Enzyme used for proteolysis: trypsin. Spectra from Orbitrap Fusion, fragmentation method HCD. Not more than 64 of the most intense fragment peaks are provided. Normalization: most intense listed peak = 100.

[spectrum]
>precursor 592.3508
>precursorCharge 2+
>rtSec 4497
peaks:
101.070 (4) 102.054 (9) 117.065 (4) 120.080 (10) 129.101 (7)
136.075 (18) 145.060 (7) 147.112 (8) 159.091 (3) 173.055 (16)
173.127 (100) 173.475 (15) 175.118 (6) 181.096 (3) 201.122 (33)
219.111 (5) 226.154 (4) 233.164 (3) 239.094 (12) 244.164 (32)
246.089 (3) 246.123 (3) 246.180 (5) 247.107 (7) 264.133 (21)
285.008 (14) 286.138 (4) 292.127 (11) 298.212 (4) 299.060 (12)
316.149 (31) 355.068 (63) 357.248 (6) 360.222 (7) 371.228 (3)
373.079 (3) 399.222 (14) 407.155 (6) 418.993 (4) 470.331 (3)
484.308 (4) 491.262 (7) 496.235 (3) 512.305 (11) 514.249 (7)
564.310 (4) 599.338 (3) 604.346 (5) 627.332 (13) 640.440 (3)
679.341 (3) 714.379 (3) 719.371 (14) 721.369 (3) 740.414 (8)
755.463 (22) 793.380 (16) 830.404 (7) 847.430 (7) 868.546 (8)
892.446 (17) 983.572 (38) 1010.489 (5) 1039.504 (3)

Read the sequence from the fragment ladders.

The uncharged mass of the precursor at m/z 592.3508 (2+) is 1182.687 Da.

y fragments, read from the C-terminus, starting with one water and one proton (19.018):
y1 147.112: +128.094 = K
y2 244.164: +97.052 = P
y3 357.248: +113.084 = L/I
y4 470.331: +113.083 = L/I
y6 640.440: +170.109 = a gap that may be A + V, or G + L/I (this step gives no order)
y7 755.463: +115.023 = a gap consistent with D
y8 868.546: +113.083 = L/I
y9 983.572: +115.026 = D
MH+ - last y ion: 200.12 = a gap that may be L/I + S, or T + V (this step gives no order)

b series (read from the N-terminus; start 1.007, a proton):
b2 201.122: +200.115 = a gap that may be L/I + S, or T + V (this step gives no order)
b3 316.149: +115.027 = D

What the steps support is [200.115 Da]DL[115.023 Da][170.109 Da]LLPK; they leave the rest open. L is written for L/I.

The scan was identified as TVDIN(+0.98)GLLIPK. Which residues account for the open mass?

Gap 200.115 -> TV (200.116)
Gap 115.023 -> N(+0.98) (115.027)
Gap 170.109 -> GL (170.106)
The whole peptide comes to 1182.686 Da, against 1182.687 measured.

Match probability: 0.99
Fragment ions:
- a2, 173.127
- y9, 983.572
- b2, 201.122
- y2, 244.164
- b3, 316.149
- y7, 755.463
- internal IN(+0.98)GL, 399.222
- y8, 868.546
- y1, 147.112
- y1-H2O, 129.101
- y3, 357.248
- internal IN(+0.98)G, 286.138
- y2-H2O, 226.154
- y6, 640.440
- y4, 470.331